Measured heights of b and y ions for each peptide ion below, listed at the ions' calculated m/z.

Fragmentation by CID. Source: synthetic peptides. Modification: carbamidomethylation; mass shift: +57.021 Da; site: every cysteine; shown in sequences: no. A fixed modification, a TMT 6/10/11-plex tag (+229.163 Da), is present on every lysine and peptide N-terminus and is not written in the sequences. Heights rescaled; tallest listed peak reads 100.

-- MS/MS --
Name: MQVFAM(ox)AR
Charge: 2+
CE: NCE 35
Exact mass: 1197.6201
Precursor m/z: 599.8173
mass,height,Ion
361.211,80,b1
489.269,80,b2
588.338,80,b3
611.297,20,y5
710.365,40,y6
735.406,80,b4
806.443,100,b5
838.424,100,y7
953.479,40,b6
1024.516,40,b7

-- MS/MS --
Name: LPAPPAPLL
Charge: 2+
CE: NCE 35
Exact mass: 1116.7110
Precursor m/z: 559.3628
mass,height,Ion
245.186,2,y2
342.239,70,y3
343.254,13,b1
413.276,1,y4
440.307,4,b2
510.329,6,y5
511.344,27,b3
607.381,23,y6
608.397,9,b4
775.471,7,y8
776.487,100,b6

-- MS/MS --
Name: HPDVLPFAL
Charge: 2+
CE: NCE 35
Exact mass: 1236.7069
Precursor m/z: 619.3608
mass,height,Ion
339.692,2,b4^2
350.207,1,y3
367.229,5,b1
396.234,7,b5^2
444.761,14,b6^2
447.260,59,y4
518.295,49,b7^2
553.813,90,b8^2
560.344,7,y5
579.309,2,b3
678.377,10,b4
791.461,100,b5
871.492,4,y8
1035.583,2,b7

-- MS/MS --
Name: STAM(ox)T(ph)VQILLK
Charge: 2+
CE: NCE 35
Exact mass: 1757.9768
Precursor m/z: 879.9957
mass,height,Ion
317.202,5,b1
376.276,57,y1
418.250,7,b2
471.831,3,y6^2
489.360,49,y2
562.338,1,y7^2
602.444,49,y3
636.322,12,b4
715.528,29,y4
721.898,7,y10^2
817.336,13,b5
843.586,58,y5
916.405,2,b6
942.655,100,y6
1044.463,16,b7
1123.669,5,y7
1157.547,14,b8
1270.632,20,b9
1341.741,7,y9
1383.716,24,b10
1442.789,4,y10

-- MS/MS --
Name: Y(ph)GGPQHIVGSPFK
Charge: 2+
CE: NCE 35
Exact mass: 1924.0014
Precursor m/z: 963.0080
mass,height,Ion
376.276,54,y1
473.200,16,b1
475.210,3,b6^2
488.805,2,y7^2
523.344,8,y2
530.221,5,b2
531.752,3,b7^2
557.335,1,y8^2
587.243,15,b3
620.397,85,y3
621.364,19,y9^2
653.313,4,b10^2
669.890,2,y10^2
684.296,5,b4
701.840,8,b11^2
707.429,21,y4
726.912,2,y12^2
764.450,100,y5
775.374,5,b12^2
812.354,27,b5
863.519,72,y6
949.413,29,b6
976.603,23,y7
1062.497,53,b7
1113.662,28,y8
1161.566,70,b8
1218.587,20,b9
1305.619,8,b10
1338.773,15,y10
1395.795,5,y11
1402.672,7,b11
1452.816,14,y12
1549.740,23,b12

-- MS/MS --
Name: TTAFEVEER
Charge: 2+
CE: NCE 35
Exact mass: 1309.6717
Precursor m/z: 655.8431
mass,height,Ion
304.162,68,y2
331.218,9,b1
404.695,1,y6^2
432.266,8,b2
433.204,3,y3
440.214,2,y7^2
503.303,20,b3
532.273,39,y4
650.371,4,b4
661.315,1,y5
779.414,69,b5
808.384,11,y6
878.482,32,b6
879.421,22,y7
980.468,26,y8
1007.525,100,b7
1136.567,31,b8

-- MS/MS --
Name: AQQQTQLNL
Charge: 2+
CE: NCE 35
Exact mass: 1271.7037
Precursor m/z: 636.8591
mass,height,Ion
246.145,28,y2
301.207,3,b1
359.229,28,y3
429.266,14,b2
487.287,14,y4
557.324,28,b3
588.335,17,y5
685.383,48,b4
716.394,7,y6
786.431,34,b5
844.452,7,y7
914.489,90,b6
1027.573,100,b7

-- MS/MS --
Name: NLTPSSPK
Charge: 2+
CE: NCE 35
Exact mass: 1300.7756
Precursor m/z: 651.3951
mass,height,Ion
344.213,24,b1
376.276,6,y1
457.297,32,b2
473.328,40,y2
558.345,72,b3
560.361,10,y3
742.430,5,b5
744.445,100,y5
829.462,13,b6
845.493,28,y6
958.577,10,y7

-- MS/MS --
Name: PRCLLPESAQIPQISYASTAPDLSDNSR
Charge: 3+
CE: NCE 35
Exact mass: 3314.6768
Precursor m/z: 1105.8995
mass,height,Ion
376.194,10,y3
378.723,1,b4^2
435.265,2,b5^2
452.212,2,y8^2
483.324,1,b2
491.221,1,y4
548.313,8,b7^2
578.253,6,y5
591.829,5,b8^2
627.347,6,b9^2
643.355,2,b3
691.337,100,y6
742.337,2,y14^2
747.919,53,b11^2
756.439,4,b4
796.445,3,b12^2
806.364,3,y7
860.474,29,b13^2
862.908,1,y16^2
869.523,19,b5
903.417,98,y8
911.434,26,y17^2
917.016,25,b14^2
960.532,27,b15^2
966.576,2,b6
967.976,6,y18^2
974.454,29,y9
1032.006,4,y19^2
1042.064,31,b16^2
1067.524,5,y20^2
1075.501,30,y10
1077.583,37,b17^2
1095.618,4,b7
1121.099,14,b18^2
1162.533,60,y11
1171.622,30,b19^2
1175.562,1,y22^2
1182.650,4,b8
1207.141,77,b20^2
1224.088,12,y23^2
1233.571,31,y12
1253.687,9,b9
1255.667,2,b21^2
1280.630,4,y24^2
1313.181,34,b22^2
1337.172,2,y25^2
1369.723,12,b23^2
1381.746,14,b10
1396.634,19,y13
1413.239,5,b24^2
1417.187,2,y26^2
1470.752,13,b25^2
1483.666,43,y14
1494.830,81,b11
1527.774,2,b26^2
1571.290,7,b27^2
1591.883,1,b12
1596.750,10,y15
1719.941,3,b13
1724.809,3,y16
1821.861,57,y17
1833.025,3,b14
1920.057,1,b15
1934.945,3,y18

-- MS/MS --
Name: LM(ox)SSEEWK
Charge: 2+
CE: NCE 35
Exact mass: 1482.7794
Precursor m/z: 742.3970
mass,height,Ion
343.254,42,b1
376.276,33,y1
490.290,15,b2
562.355,100,y2
577.322,6,b3
664.354,19,b4
691.398,44,y3
793.396,34,b5
820.440,13,y4
907.472,27,y5
922.439,59,b6
994.504,36,y6
1108.518,16,b7
1141.540,26,y7

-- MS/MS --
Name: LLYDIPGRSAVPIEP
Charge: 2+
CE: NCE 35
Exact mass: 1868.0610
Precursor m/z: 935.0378
mass,height,Ion
343.254,7,b1
455.250,6,y4
456.338,9,b2
579.348,1,b8^2
619.402,5,b3
622.864,1,b9^2
658.382,6,b10^2
707.916,20,b11^2
734.429,57,b4
756.443,11,b12^2
812.985,19,b13^2
847.513,15,b5
868.489,3,y8
877.506,100,b14^2
925.510,2,y9
1022.563,22,y10
1135.647,31,y11
1157.688,1,b8
1250.674,4,y12
1315.757,2,b10
1413.737,6,y13
1414.826,30,b11
1526.821,5,y14
1624.962,2,b13